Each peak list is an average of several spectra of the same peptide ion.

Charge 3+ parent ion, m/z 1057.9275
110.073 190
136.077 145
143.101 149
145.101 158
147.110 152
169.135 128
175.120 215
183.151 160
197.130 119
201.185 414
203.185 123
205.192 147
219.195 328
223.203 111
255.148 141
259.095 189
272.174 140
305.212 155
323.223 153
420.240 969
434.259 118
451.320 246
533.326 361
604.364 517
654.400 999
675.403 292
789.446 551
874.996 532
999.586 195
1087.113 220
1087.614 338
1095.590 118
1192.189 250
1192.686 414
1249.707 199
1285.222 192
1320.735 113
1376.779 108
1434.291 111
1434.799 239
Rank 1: (itraq8)-DLAANPIPVLDGELVGALRPSDAPLTPR
P(correct): 90%
Modified residues: an iTRAQ 8-plex tag on the N-terminus
Calculated mass: 3170.7606 Da
Share of listed intensity explained: 64%
From protein: FMN-dependent NADH:quinone oxidoreductase (azoR, P41407)
Residues: 42-69
Taxon: Escherichia coli
Fragment matches: internal PV-CO = 169.135, y1 = 175.120, internal PV = 197.130, y2-NH3 = 255.148, y2 = 272.174, intact tag = 305.212, b1 = 420.240, b2 = 533.326, b3 = 604.364, y6 = 654.400, b4 = 675.403, b5 = 789.446, y17++ = 874.996, b7 = 999.586, y21++ = 1087.113, y21++ M+1 = 1087.614, y23++ = 1192.189, y23++ M+1 = 1192.686, y27++ = 1376.779

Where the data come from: organism=Escherichia coli. Dissociation method: HCD.